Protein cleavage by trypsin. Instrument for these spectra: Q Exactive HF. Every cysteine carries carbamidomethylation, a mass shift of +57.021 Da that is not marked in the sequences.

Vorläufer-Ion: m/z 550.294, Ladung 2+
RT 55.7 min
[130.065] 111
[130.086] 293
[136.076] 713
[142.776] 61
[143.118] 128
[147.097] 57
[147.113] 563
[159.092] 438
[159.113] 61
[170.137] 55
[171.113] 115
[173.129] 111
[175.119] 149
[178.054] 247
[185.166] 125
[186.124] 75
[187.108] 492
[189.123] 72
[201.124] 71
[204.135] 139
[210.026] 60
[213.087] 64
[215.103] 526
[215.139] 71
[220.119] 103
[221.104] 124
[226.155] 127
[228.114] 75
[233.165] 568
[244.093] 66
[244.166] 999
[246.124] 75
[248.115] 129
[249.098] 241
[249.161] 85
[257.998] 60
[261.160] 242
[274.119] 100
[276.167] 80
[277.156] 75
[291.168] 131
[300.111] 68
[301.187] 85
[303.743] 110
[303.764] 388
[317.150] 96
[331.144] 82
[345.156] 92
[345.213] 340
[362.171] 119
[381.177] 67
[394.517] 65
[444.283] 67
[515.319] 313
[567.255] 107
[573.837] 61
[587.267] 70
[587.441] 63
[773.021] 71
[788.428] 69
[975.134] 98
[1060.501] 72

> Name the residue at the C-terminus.
Lysine, symbol K.

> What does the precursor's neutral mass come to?
Applying (m/z − 1.00728) × 2 yields 1098.573 Da.

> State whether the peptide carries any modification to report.
Yes. What should be reported: cyclisation to pyroglutamate on the N-terminus.

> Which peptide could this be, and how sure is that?
[Gln->pyro-Glu]-QTVSWAVTPK [99%]

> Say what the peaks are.
mz,ion
130.086,y1-NH3
147.113,y1
159.092,imm(W)
213.087,b2
226.155,y2-H2O
244.166,y2
249.161,y5-H2O²⁺
345.156,SWA internal
345.213,y3
381.177,b4-H2O
444.283,y4
515.319,y5
567.255,b5-H2O
788.428,y7

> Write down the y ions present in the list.
y1, y2, y3, y4, y5 and y7.